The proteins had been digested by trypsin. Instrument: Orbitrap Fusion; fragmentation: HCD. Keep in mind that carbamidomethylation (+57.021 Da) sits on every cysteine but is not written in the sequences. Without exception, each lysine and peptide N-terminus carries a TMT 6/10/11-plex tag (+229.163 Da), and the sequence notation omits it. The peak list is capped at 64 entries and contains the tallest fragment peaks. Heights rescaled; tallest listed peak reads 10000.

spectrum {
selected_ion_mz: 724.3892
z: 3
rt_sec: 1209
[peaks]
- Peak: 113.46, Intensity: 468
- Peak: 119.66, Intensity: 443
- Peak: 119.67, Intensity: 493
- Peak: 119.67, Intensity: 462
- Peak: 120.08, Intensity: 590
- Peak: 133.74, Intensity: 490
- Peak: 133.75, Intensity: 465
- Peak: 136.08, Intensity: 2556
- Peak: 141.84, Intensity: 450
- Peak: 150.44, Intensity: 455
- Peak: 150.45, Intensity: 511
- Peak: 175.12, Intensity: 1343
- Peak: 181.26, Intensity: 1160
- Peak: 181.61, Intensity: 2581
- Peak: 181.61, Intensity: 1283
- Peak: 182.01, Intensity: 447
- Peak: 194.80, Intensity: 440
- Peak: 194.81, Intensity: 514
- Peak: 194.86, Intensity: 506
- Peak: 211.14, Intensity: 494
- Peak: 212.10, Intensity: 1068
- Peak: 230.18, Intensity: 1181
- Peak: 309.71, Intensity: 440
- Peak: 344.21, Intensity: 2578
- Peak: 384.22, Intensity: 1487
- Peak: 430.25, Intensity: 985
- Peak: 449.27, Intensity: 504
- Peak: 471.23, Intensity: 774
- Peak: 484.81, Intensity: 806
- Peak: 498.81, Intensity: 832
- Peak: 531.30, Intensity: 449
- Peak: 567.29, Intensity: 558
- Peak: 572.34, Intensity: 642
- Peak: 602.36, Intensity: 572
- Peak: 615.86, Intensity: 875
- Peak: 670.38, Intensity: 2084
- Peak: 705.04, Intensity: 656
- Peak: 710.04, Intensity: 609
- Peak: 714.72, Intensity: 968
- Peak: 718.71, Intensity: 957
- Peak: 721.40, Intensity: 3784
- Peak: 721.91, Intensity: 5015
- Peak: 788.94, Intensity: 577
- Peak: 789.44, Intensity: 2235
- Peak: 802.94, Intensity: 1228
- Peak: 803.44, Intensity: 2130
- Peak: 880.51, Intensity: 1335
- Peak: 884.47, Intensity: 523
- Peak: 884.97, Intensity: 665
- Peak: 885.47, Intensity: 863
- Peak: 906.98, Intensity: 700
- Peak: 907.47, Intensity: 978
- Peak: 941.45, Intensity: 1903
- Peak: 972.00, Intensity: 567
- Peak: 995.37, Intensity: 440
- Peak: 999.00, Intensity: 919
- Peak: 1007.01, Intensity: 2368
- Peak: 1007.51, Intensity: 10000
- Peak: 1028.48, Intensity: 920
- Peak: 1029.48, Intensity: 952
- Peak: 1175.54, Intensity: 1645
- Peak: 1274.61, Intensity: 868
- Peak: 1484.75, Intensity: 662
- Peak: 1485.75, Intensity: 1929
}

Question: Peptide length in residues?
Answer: 16 residues in total.

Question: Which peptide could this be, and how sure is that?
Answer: EATRPLVFSPNYYQTR
Conf.: 99%

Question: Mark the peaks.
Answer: 175.12 is y1 | 567.29 is y4 | 941.45 is y7 | 471.23 is y7^2 | 1028.48 is y8 | 1175.54 is y9 | 1274.61 is y10 | 1484.75 is y12 | 906.98 is y15^2 | 430.25 is b2 | 531.30 is b3 | 344.21 is b4^2 | 449.27 is b6^2 | 498.81 is b7^2 | 572.34 is b8^2 | 615.86 is b9^2 | 721.40 is b11^2 | 802.94 is b12^2 | 884.47 is b13^2 | 670.38 is b4-NH3 | 384.22 is b5-NH3^2 | 880.51 is b6-NH3 | 718.71 is precursor-NH3^3 | 120.08 is imm(F) | 136.08 is imm(Y) | 721.91 is b11^2+i | 803.44 is b12^2+i | 884.97 is b13^2+i | 885.47 is b13^2+2i | 907.47 is y15^2+i | 1029.48 is y8+i

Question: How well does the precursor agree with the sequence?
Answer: The calculated m/z equals 724.3864; accordingly, the error equals +3.9 ppm.

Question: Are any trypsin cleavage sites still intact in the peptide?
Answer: No.

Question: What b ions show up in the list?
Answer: b2, b3, b4, b6, b7, b8, b9, b11, b12 and b13.

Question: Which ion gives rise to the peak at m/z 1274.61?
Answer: m/z 1274.61 is y10: the last 10 residues (VFSPNYYQTR), charge 1+.